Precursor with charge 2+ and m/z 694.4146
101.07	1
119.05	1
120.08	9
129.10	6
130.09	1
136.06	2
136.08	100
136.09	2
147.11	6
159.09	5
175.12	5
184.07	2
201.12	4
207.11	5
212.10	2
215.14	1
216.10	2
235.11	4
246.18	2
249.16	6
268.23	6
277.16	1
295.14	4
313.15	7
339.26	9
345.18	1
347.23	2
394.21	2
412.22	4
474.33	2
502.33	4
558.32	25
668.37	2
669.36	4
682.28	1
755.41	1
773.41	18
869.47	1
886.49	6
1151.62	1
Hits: {"(myr)-GAYLSQPNTVK": 0.90}
PTMs: myristoylation on the N-terminus | Bonds covered: 8 of 10 | Protein: Protein phosphatase 1G (PPM1G, O15355) | Taxon: Homo sapiens
Fragment ions: imm Q 101.07, y1-H2O 129.10, y1-NH3 130.09, imm Y 136.08, y1 147.11, int. LS 201.12, int. AY-CO 207.11, int. PN 212.10, int. SQ 216.10, int. AY 235.11, y2 246.18, int. YL-CO 249.16, b1 268.23, int. YL 277.16, int. SQP-H2O 295.14, int. SQP 313.15, b2 339.26, y3 347.23, int. PNTV 412.22, a3 474.33, b3 502.33, y5 558.32, y6-H2O 668.37, y6-NH3 669.36, y7 773.41, y8-NH3 869.47, y8 886.49

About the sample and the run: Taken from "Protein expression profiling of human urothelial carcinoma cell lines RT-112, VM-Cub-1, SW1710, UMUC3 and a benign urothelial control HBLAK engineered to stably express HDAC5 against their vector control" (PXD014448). The biological material was derived from Homo sapiens. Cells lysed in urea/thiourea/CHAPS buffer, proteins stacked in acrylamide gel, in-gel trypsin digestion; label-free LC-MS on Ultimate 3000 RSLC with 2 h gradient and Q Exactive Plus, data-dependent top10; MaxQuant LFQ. Experimental condition: strain: SW1710; material: cultured cells; genotype: empty vector control; health: urothelial carcinoma; medium: DMEM GlutaMAX with 10% fetal calf serum. The protease here was trypsin. The fragments were produced by HCD.